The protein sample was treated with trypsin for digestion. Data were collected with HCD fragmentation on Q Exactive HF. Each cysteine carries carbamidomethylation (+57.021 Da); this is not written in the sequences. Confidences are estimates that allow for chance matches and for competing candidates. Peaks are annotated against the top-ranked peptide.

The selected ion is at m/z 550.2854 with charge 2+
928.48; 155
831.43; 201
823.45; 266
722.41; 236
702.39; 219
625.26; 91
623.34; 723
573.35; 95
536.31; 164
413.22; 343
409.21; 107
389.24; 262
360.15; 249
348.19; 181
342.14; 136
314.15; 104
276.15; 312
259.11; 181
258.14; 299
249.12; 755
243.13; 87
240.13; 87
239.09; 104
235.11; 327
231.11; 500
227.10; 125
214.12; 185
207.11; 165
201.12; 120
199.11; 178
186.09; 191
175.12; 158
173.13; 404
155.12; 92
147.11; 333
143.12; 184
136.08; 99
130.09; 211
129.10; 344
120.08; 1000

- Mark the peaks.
  y(1)	147.11
y(2)	276.15
y(3)	389.24
y(4)	536.31
y(5)	623.34
y(6)	722.41
y(7)	823.45
y(1)-H2O	129.10
y(1)-NH3	130.09
y(2)-H2O	258.14
b(2)-H2O	259.11
b(3)-H2O	360.15
a(2)	249.12
internal-TV-CO	173.13
internal-TV	201.12
internal-SF-CO	207.11
internal-SF	235.11
internal-LE	243.13
internal-FTV	348.19
imm(F)	120.08

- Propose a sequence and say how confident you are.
  EFTVSFLEK (very strong)
Probably co-isolated: GLPEELWVR (2+), giving y(1) 175.12, y(4) 573.35, y(5) 702.39, y(6) 831.43, y(7) 928.48